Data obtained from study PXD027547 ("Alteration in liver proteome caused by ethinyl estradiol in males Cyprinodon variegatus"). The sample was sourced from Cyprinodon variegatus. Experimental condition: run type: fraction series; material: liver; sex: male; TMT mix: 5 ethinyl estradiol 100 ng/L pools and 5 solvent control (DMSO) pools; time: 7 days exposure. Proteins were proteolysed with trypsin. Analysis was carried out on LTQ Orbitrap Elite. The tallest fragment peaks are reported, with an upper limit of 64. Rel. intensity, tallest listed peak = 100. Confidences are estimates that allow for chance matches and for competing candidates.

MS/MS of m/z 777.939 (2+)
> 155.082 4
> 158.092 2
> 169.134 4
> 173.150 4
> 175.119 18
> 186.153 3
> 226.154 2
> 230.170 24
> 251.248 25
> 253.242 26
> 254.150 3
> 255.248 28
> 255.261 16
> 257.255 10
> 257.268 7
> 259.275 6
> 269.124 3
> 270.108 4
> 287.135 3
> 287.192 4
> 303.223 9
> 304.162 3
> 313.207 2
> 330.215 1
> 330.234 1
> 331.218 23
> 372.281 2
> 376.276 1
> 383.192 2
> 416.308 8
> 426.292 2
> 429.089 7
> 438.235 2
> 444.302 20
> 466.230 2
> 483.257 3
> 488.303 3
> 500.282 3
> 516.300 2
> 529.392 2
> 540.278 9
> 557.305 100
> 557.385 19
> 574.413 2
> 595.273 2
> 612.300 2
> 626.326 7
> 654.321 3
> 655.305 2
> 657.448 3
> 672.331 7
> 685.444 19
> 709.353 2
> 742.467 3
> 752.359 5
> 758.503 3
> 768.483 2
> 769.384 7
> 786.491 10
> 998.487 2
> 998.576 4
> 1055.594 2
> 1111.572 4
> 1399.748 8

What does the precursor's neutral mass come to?
Neutral mass = 2 × (m/z − 1.00728) = 1553.863 Da.

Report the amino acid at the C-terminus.
R = arginine.

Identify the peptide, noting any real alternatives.
1. (tmt)-TIIQTPN(deam)GPVER - 99%

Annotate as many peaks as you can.
175.12 [y1] | 304.16 [y2] | 500.28 [y4] | 557.31 [y5] | 672.33 [y6] | 769.38 [y7] | 998.49 [y9] | 1111.57 [y10] | 331.22 [b1] | 444.30 [b2] | 557.39 [b3] | 685.44 [b4] | 786.49 [b5] | 998.58 [b7] | 1055.59 [b8] | 158.09 [y1-NH3] | 287.14 [y2-NH3] | 483.26 [y4-NH3] | 540.28 [y5-NH3] | 654.32 [y6-H2O] | 655.31 [y6-NH3] | 752.36 [y7-NH3] | 426.29 [b2-H2O] | 768.48 [b5-H2O] | 303.22 [a1] | 416.31 [a2] | 529.39 [a3] | 657.45 [a4] | 155.08 [int. GP] | 254.15 [int. GPV] | 270.11 [int. PN(deam)G] | 383.19 [int. GPVE] | 466.23 [int. PN(deam)GPV] | 595.27 [int. PN(deam)GPVE] | 230.17 [tag ion]

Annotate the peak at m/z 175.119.
m/z 175.119, ion y1, the last residue (R), charge 1+.

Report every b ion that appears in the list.
b1, b2, b3, b4, b5, b7 and b8.